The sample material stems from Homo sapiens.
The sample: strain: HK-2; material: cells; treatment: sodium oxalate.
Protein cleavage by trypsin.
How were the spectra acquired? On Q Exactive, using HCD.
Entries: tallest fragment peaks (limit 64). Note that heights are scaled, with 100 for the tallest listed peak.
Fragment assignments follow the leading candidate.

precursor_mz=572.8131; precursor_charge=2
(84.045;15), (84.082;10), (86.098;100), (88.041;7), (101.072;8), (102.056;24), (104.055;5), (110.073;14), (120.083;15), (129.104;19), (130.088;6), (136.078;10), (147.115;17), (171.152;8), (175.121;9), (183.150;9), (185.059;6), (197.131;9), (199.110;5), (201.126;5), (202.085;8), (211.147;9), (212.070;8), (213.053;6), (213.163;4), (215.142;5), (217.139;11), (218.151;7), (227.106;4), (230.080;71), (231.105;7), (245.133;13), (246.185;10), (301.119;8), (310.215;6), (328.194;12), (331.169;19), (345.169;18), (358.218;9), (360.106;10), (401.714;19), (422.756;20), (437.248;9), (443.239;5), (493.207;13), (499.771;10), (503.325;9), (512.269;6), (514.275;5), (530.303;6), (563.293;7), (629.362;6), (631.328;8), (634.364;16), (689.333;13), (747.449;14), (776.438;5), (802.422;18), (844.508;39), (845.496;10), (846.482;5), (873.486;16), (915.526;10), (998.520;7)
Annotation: 147.115 [y1] | 218.151 [y2] | 503.325 [y5] | 634.364 [y6] | 747.449 [y7] | 844.508 [y8] | 422.756 [y8++] | 915.526 [y9] | 230.080 [b2] | 301.119 [b3] | 998.520 [b10] | 129.104 [y1-H2O] | 130.088 [y1-NH3] | 201.126 [y2-NH3] | 212.070 [b2-H2O] | 213.053 [b2-NH3] | 88.041 [a1] | 202.085 [a2] | 183.150 [internal PL-CO] | 211.147 [internal PL] | 217.139 [internal LM-CO] | 245.133 [internal LM] | 443.239 [internal PLMT] | 514.275 [internal PLMTA] | 84.082 [Imm-K-NH3] | 86.098 [Imm-L/I] | 104.055 [Imm-M]
Top candidate: DNAPLMTALAK
Probability correct: 99%
Chemical formula: C49H85N13O16S
Backbone bonds with an ion: 7 of 10
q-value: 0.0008
Source protein: Signal recognition particle receptor subunit alpha (SRPRA, P08240)
Observed mass: 1143.612 Da
Peptide ends: one end was not made by the enzyme